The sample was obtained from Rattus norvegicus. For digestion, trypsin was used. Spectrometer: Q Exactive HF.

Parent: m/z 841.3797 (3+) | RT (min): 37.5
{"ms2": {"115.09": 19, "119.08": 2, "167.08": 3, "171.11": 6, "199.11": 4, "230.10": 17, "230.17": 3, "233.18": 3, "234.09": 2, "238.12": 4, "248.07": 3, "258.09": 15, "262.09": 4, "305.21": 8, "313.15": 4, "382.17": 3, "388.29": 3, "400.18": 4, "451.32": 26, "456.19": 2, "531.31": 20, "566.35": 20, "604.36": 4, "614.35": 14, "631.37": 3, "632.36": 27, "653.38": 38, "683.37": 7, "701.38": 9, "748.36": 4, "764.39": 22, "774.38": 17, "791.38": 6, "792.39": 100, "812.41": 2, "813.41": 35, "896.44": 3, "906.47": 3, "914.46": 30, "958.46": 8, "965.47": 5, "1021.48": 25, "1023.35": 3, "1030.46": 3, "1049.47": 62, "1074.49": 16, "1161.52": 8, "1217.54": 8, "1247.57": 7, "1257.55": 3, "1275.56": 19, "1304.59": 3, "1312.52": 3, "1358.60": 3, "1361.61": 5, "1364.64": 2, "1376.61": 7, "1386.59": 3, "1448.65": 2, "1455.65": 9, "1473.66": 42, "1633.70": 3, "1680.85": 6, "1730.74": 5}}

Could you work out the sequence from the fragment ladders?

The precursor sits at m/z 841.3797 with charge 3+, so the neutral mass is 2521.117 Da.

y series (read from the C-terminus; start 19.018, water plus a proton):
y1 451.32: +432.30 = K(+304.21)
y2 566.35: +115.03 = D
y3 653.38: +87.03 = S
y4 813.41: +160.03 = C(+57.02)
y5 914.46: +101.05 = T
y6 1074.49: +160.03 = C(+57.02)
y7 1161.52: +87.03 = S
y? 1275.56: +114.04 = tentatively N, or G + G
y? 1376.61: +101.05 = T
y? 1473.66: +97.05 = P
y? 1633.70: +160.04 = C(+57.02)
y? 1730.74: +97.04 = P
Delta (MH+ - last y): 791.38 = a stretch of undetermined residues

From a start of one proton (1.007), the b ions read from the N-terminal end:
b2 531.31: +530.30 = a gap consistent with E + P, after taking off the terminal +304.21
b3 632.36: +101.05 = T
b4 792.39: +160.03 = C(+57.02)
b6 1049.47: +257.08 = a gap consistent with C(+57.02) + P
b8 1247.57: +198.10 = a gap consistent with P + T
b9 1304.59: +57.02 = G
b10 1361.61: +57.02 = G
b11 1448.65: +87.04 = S

Sequence with mass gaps: [530.30 Da]TC[Carbamidomethyl]PC[Carbamidomethyl]PTGGSC[Carbamidomethyl]TC[Carbamidomethyl]SDK[TMTpro].

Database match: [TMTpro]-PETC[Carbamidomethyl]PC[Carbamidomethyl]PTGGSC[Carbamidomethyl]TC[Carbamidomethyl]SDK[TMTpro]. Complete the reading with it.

[TMTpro]-PE weighs 530.303, for the gap of 530.30.
The peptide's calculated mass is 2521.120 Da.

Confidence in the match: firm, 99%
Assignments:
- y1+, 451.32
- y2+, 566.35
- y3+, 653.38
- y4+, 813.41
- y5+, 914.46
- y6+, 1074.49
- y7+, 1161.52
- y9+, 1275.56
- y10+, 1376.61
- y11+, 1473.66
- y12+, 1633.70
- y13+, 1730.74
- b2+, 531.31
- b3+, 632.36
- b4+, 792.39
- b6+, 1049.47
- b8+, 1247.57
- b9+, 1304.59
- b10+, 1361.61
- b11+, 1448.65
- y5-H2O+, 896.44
- y9-H2O+, 1257.55
- y10-H2O+, 1358.60
- y11-H2O+, 1455.65
- b3-H2O+, 614.35
- b4-H2O+, 774.38
- a3+, 604.36
- a4+, 764.39
- a6+, 1021.48
- internal PT-CO, 171.11
- internal PT, 199.11
- internal C[Carbamidomethyl]P-CO, 230.10
- internal TC[Carbamidomethyl]-CO, 234.09
- internal SC[Carbamidomethyl], 248.07
- internal C[Carbamidomethyl]P, 258.09
- internal TC[Carbamidomethyl], 262.09
- internal PTGG, 313.15
- internal PTGGS, 400.18
- internal PC[Carbamidomethyl]PT, 456.19
- whole tag, 305.21